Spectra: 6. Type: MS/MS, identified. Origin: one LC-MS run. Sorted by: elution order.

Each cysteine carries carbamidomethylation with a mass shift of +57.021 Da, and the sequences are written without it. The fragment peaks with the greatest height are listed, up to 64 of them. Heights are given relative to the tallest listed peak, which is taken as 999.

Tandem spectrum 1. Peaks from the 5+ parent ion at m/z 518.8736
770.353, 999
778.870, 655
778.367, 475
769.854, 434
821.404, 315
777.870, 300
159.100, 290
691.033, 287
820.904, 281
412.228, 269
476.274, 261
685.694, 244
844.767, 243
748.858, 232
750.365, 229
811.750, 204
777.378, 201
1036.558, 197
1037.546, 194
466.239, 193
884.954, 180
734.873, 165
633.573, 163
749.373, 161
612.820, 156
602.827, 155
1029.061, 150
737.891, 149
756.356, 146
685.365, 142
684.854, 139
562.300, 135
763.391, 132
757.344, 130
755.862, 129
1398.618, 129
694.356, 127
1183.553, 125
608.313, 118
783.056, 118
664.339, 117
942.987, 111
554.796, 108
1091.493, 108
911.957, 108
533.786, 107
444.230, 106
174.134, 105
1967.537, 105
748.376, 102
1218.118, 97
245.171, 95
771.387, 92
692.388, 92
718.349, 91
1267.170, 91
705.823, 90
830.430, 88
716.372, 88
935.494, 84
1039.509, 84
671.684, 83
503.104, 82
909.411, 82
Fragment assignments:
- z1, 159.100
- c1, 174.134
- c2, 245.171
- c7(2+), 412.228
- c8(2+), 476.274
- c9(2+), 533.786
- c10(2+), 562.300
- z11(2+), 602.827
- c11(2+), 612.820
- c12(2+), 694.356
- c19(3+), 716.372
- z13(2+), 734.873
- z14(2+), 763.391
- z21(3+), 783.056
- c22(3+), 811.750
- z15(2+), 820.904
- z15(2+) M+1, 821.404
- z16(2+), 884.954
Suggested sequence: RAIVHDNKDGTYAVTYIPDKTGR
ID confidence: fairly confident
Modified residues: none | Theoretical neutral mass: 2589.3299 Da | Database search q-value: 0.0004 | Protein's organism: Homo sapiens | Precursor neutral mass: 2589.332 Da

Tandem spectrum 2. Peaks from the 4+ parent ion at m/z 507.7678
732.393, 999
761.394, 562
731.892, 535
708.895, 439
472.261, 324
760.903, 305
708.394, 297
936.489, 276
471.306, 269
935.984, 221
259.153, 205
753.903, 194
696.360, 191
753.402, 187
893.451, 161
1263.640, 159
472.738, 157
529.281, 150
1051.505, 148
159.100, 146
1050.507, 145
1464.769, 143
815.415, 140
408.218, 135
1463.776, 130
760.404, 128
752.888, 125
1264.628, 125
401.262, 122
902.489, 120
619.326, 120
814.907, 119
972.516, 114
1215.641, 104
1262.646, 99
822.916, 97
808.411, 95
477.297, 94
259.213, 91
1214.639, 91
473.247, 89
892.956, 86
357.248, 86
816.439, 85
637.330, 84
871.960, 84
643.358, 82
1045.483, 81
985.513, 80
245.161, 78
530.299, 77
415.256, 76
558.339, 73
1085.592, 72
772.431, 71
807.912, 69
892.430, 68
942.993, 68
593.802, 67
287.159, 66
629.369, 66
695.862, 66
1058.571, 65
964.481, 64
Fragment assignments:
- z1, 159.100
- c2, 245.161
- z2, 287.159
- c3, 401.262
- z6(2+), 408.218
- z3, 415.256
- z7(2+), 472.738
- z8(2+), 529.281
- c4, 530.299
- z9(2+), 593.802
- c6, 772.431
- c13(2+), 807.912
- c13(2+) M+1, 808.411
- z13(2+), 814.907
- z6, 815.415
- z6+1, 816.439
- c14(2+), 871.960
- z14(2+), 892.956
- z14(2+) M+1, 893.451
- c15(2+), 935.984
- c15(2+) M+1, 936.489
- c8, 972.516
- c9, 1085.592
- c10, 1214.639
- c10 M+1, 1215.641
Suggested sequence: QVRELEAELEDERKQR
ID confidence: confident
Modified residues: none | Theoretical neutral mass: 2027.0396 Da | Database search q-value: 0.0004 | Protein's organism: Homo sapiens | Precursor neutral mass: 2027.042 Da

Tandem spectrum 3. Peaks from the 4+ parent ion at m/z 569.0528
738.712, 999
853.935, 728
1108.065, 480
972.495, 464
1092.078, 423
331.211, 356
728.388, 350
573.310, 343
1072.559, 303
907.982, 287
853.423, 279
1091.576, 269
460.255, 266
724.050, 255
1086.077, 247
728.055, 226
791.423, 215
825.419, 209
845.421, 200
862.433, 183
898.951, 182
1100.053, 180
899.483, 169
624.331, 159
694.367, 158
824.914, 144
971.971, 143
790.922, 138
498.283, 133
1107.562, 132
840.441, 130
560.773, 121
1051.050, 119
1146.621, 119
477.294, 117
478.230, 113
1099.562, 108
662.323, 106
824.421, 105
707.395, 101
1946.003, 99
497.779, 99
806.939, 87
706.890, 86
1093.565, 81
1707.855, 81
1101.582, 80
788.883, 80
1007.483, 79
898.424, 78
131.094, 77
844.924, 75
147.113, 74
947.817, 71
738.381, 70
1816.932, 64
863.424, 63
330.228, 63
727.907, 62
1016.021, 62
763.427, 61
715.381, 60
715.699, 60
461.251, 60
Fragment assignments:
- z1, 131.094
- y1, 147.113
- z3, 331.211
- z4, 460.255
- c4, 478.230
- z10(2+), 573.310
- c6, 662.323
- z6, 694.367
- z12(2+), 706.890
- z12(2+) M+1, 707.395
- c19(3+), 715.381
- z19(3+), 724.050
- z13(2+), 763.427
- c14(2+), 790.922
- c14(2+) M+1, 791.423
- z14(2+), 806.939
- c8, 862.433
- c16(2+), 907.982
- c17(2+), 972.495
- c18(2+), 1016.021
- c19(2+), 1072.559
- z10+1, 1146.621
Suggested sequence: SEPFSPSLR[Methyl]PEPPKHPESIK
ID confidence: fairly confident
Modified residues: methylation on R9 | Theoretical neutral mass: 2272.1852 Da | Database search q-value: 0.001 | Protein's organism: Homo sapiens | Precursor neutral mass: 2272.182 Da

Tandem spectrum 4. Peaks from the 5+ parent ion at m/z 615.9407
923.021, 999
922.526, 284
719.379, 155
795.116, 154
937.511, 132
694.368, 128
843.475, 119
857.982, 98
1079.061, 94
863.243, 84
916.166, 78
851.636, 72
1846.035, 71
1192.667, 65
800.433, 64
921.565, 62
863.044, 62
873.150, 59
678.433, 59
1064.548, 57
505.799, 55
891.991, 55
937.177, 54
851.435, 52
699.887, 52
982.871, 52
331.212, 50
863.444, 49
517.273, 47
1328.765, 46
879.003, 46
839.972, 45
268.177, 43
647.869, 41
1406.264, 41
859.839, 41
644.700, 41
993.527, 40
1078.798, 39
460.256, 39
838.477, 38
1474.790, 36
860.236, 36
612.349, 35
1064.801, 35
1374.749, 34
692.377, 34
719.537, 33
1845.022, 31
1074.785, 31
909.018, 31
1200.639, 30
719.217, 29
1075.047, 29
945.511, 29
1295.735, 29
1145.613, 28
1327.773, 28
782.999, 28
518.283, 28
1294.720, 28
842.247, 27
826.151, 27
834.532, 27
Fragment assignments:
- c2, 268.177
- z3, 331.212
- z4, 460.256
- c16(3+), 612.349
- c17(3+), 644.700
- c11(2+), 647.869
- c6, 678.433
- z6, 694.368
- z12(2+), 699.887
- z19(3+), 719.379
- c21(3+), 795.116
- z21(3+), 800.433
- c7, 834.532
- y7, 838.477
- c15(2+), 839.972
- c23(3+), 873.150
- z16(2+), 891.991
- c24(3+), 916.166
- c8, 921.565
- z25(3+), 937.177
- z25(3+) M+1, 937.511
- c26(3+), 982.871
- z10, 1145.613
- c11, 1294.720
Suggested sequence: IHSPIIRSEPFSPSLRPEPPKHPESIK
ID confidence: fairly confident
Modified residues: none | Theoretical neutral mass: 3074.6665 Da | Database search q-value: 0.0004 | Protein's organism: Homo sapiens | Precursor neutral mass: 3074.667 Da

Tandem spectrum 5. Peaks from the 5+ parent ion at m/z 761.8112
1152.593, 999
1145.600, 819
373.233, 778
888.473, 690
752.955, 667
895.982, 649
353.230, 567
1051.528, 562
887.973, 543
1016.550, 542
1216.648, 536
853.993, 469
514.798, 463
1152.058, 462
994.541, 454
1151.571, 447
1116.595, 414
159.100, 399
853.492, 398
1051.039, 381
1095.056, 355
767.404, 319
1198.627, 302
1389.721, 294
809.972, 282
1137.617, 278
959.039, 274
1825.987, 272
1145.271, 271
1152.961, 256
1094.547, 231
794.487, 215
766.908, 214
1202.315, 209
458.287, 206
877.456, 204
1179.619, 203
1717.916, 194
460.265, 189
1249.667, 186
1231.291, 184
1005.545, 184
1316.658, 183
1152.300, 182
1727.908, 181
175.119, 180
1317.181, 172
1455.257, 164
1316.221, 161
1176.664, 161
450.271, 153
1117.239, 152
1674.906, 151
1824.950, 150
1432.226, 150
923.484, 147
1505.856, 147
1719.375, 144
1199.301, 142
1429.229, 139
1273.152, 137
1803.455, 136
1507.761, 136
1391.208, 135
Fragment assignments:
- z1, 159.100
- y1, 175.119
- c3, 353.230
- z3, 373.233
- z8(2+), 450.271
- z4, 460.265
- z9(2+), 514.798
- c13(2+), 752.955
- z13(2+), 766.908
- z13(2+) M+1, 767.404
- c7, 794.487
- c14(2+), 809.972
- c15(2+), 853.492
- c15(2+) M+1, 853.993
- z23(3+), 877.456
- z15(2+), 887.973
- z15(2+) M+1, 888.473
- c17(2+), 959.039
- c18(2+), 1016.550
- z18(2+), 1051.039
- z19(2+), 1094.547
- z19(2+) M+1, 1095.056
- c20(2+), 1137.617
- c30(3+), 1145.271
- c30(3+) M+1, 1145.600
- z20(2+), 1151.571
- z10+1, 1176.664
- c32(3+), 1216.648
- c24(2+), 1389.721
Suggested sequence: VVHIIQSREPSLKNSNPDEIEIDFETLKPSTLR
ID confidence: fairly confident
Modified residues: none | Theoretical neutral mass: 3804.0058 Da | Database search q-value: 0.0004 | Protein's organism: Homo sapiens | Precursor neutral mass: 3804.020 Da

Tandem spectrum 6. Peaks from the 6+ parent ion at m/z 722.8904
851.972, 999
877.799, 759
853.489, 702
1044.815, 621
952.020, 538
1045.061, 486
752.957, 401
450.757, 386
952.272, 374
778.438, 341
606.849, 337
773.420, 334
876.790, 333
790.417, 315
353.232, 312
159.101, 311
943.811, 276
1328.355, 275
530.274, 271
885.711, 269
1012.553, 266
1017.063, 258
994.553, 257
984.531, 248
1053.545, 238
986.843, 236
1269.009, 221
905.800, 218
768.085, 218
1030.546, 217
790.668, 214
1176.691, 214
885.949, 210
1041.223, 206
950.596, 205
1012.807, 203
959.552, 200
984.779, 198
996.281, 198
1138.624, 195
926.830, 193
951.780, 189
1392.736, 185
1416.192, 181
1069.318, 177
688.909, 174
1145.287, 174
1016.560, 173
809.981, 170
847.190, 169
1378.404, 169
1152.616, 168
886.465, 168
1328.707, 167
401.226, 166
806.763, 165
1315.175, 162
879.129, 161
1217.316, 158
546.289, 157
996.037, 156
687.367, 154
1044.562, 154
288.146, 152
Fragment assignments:
- z1, 159.101
- z2, 288.146
- c3, 353.232
- z3, 401.226
- z7(2+), 450.757
- z4, 530.274
- y4, 546.289
- z10(2+), 606.849
- z17(3+), 687.367
- c12(2+), 688.909
- c13(2+), 752.957
- z19(3+), 768.085
- z13(2+), 778.438
- c14(2+), 809.981
- z14(2+), 851.972
- c15(2+), 853.489
- z22(3+), 876.790
- c23(3+), 877.799
- z23(3+), 905.800
- c24(3+), 926.830
- z24(3+), 943.811
- c8, 950.596
- c18(2+), 1016.560
- c18(2+) M+1, 1017.063
- z17(2+), 1030.546
- c27(3+), 1041.223
- c30(3+), 1145.287
- c10, 1176.691
Suggested sequence: VVHIIQSREPSLKNSNPDEIEIDFETLKPSTLRELER
ID confidence: fairly confident
Modified residues: none | Theoretical neutral mass: 4331.2761 Da | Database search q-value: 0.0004 | Protein's organism: Homo sapiens | Precursor neutral mass: 4331.299 Da

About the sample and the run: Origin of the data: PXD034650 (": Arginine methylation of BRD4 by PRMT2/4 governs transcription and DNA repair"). The biological material was derived from Homo sapiens. Conditions of this sample: strain: HEK293T; material: Myc-BRD4 immunoprecipitate gel band; genotype: overexpression of Myc-BRD4. The peptides result from digestion with trypsin. Fragmentation by ETD; spectra measured on Orbitrap Fusion Lumos.